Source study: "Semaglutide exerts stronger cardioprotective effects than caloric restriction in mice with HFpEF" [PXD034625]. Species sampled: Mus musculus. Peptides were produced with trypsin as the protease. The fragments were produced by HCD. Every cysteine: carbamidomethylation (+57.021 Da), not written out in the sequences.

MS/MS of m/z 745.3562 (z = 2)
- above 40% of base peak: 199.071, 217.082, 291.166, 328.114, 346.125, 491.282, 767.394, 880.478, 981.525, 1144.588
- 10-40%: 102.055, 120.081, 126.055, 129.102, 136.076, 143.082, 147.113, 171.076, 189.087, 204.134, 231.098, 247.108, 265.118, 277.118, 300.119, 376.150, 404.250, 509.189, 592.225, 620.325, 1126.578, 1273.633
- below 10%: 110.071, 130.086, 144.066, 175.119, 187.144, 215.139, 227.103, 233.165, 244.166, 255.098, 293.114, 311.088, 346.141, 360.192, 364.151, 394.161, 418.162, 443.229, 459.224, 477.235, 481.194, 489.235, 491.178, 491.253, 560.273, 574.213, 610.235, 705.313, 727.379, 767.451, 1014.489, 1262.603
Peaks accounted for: 147.113 is y1 +K | 204.134 is y2 +G | 291.166 is y3 +S | 404.250 is y4 +I | 491.282 is y5 +S | 620.325 is y6 +E | 767.394 is y7 +F | 880.478 is y8 +L | 981.525 is y9 +T | 1144.588 is y10 +Y | 1273.633 is y11 +E | 217.082 is b2 +N(deam)T | 346.125 is b3 +E | 509.189 is b4 +Y | 610.235 is b5 +T | 129.102 is y1-H2O | 130.086 is y1-NH3 | 1126.578 is y10-H2O | 199.071 is b2-H2O | 328.114 is b3-H2O | 491.178 is b4-H2O | 592.225 is b5-H2O | 705.313 is b6-H2O | 189.087 is a2 | 481.194 is a4 | 187.144 is int TL-CO | 215.139 is int TL | 231.098 is int TE | 247.108 is int YT-H2O | 265.118 is int YT | 277.118 is int FE | 293.114 is int EY | 346.141 is int FES-H2O | 364.151 is int FES | 376.150 is int TEY-H2O | 394.161 is int TEY | 477.235 is int LFES | 491.253 is int TLFE | 102.055 is imm E | 120.081 is imm F | 136.076 is imm Y
Possible sequences:
  N(deam)TEYTLFESISGK | secure
PTMs: deamidation on N1
Chemical formula: C66H100N14O25
Monoisotopic mass: 1488.6984 Da
Precursor error: -0.4 ppm
Matched intensity: 84%
Bond coverage: 11 of 12
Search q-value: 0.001
Protein's organism: Mus musculus
Measured neutral mass: 1488.698 Da